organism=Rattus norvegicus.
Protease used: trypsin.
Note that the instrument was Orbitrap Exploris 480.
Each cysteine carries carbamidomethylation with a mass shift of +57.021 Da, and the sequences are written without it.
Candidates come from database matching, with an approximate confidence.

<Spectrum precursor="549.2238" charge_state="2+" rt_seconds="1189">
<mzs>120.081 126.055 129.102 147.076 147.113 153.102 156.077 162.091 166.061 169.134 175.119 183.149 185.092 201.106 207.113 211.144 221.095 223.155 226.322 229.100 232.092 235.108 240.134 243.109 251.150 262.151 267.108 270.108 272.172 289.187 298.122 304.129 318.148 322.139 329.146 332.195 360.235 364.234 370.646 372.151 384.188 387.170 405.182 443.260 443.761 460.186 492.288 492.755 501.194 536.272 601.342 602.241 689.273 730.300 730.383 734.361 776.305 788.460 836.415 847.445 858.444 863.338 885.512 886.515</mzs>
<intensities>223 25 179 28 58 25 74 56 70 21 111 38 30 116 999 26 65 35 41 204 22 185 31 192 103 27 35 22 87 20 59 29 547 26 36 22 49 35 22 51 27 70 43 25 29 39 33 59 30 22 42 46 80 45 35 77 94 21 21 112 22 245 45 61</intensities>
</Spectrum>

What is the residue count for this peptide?
10 residues long.

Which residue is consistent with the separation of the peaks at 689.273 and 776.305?
The difference is 87.032, which corresponds to serine (S), residue mass 87.032.

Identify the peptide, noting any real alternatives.
SFSSSTEEHS (confidence 0.99)

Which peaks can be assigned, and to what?
- imm(F), 120.081
- a(2), 207.113
- b(2), 235.108
- y(2), 243.109
- internal-EH, 267.108
- b(3)-H2O, 304.129
- b(3), 322.139
- y(3), 372.151
- y(4), 501.194
- y(5), 602.241
- y(6), 689.273
- y(7), 776.305
- y(8), 863.338

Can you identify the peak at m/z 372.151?
At m/z 372.151: y(3), corresponding to the last 3 residues (EHS), charge 1+.

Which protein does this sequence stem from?
Small glutamine-rich tetratricopeptide repeat-containing protein beta (Sgtb, Q80W98), residues 295 to 304.

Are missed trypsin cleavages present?
Count: 0.